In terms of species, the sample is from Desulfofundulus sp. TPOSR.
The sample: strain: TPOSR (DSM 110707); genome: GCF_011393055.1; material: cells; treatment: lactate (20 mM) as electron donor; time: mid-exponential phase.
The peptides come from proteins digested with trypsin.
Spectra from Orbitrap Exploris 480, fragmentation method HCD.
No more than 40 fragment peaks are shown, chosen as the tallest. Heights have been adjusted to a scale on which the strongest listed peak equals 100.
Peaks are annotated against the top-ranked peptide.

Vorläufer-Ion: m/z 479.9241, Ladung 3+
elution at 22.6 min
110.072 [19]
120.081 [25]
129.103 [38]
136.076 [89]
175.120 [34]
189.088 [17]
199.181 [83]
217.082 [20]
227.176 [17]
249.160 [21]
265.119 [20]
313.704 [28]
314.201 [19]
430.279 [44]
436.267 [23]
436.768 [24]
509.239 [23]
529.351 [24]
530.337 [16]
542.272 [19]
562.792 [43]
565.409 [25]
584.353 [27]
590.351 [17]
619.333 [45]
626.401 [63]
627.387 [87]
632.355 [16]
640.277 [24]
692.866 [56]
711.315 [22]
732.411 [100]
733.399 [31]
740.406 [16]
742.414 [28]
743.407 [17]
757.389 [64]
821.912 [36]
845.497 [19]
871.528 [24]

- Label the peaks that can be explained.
  y1 175.120, y4 430.279, y5 529.351, y6 626.401, y6(2+) 313.704, b4 509.239, b5 640.277, b6 711.315, imm H 110.072

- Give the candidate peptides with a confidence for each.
  HEELMATPVGVVR - high, 99%

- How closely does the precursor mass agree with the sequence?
  The calculated value is m/z 479.9221, and the resulting error is +4.1 ppm.

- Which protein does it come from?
  NADPH-dependent 2,4-dienoyl-CoA reductase, sulfur reductase (SAMN02745219_03268, A0A1M6LXL7, Desulfofundulus thermosubterraneus), residues 60 to 72.

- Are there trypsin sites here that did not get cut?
  No, none.